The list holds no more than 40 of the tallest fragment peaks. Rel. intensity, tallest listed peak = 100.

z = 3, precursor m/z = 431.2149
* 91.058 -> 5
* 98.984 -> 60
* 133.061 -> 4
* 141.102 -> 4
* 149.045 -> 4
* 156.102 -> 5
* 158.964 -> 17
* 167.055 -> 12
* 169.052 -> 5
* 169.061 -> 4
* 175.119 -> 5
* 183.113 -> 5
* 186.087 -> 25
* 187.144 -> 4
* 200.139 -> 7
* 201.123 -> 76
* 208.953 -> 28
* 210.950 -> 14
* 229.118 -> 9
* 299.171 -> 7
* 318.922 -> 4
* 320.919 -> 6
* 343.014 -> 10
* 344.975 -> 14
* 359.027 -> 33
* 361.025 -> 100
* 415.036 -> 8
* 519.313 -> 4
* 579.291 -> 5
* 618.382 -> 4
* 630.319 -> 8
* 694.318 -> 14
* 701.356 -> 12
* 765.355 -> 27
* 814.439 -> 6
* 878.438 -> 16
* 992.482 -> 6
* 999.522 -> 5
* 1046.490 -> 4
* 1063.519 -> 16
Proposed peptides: {"DIANLADEM(+15.99)KR": "99%"}
Modified residues: oxidation on M9
Formula: C52H90N16O20S
Theoretical neutral mass: 1290.6238 Da
Intensity explained: 36%
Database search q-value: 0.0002
From protein: Poly(3-hydroxyalkanoate) polymerase subunit PhaE (NCAV_1528, A0A2K5ASS2)
Protein positions: 160-170
Organism: Candidatus Nitrosocaldus
Observed mass: 1290.623 Da
Residues whose order the peaks leave open: D1-I2, E8-K10
Explained peaks:
y1	175.119
y4	579.291
y5	694.318
y6	765.355
y7	878.438
y8	992.482
y9	1063.519
b2	229.118
y5-CH4SO	630.319
y6-CH4SO	701.356
y7-CH4SO	814.439
y9-CH4SO	999.522
y9-NH3	1046.490
a2	201.123
int IAN	299.171

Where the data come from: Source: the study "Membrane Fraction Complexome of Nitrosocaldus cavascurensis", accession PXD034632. Species of origin: Candidatus Nitrosocaldus cavascurensis. Sample details: material: cell membrane fraction; medium: freshwater medium with 1 mM ammonium chloride and 1 mM pyruvate; setting: bioreactor batch culture at 68 °C, pH 7.0; extract: n-dodecyl-beta-D-maltoside solubilized membrane proteins, blue-native PAGE gel bands. Proteolysis: trypsin. Note that the instrument was Q Exactive HF. These are deconvoluted peaks, so an ion of higher charge, the precursor included, can appear at its 1+ m/z.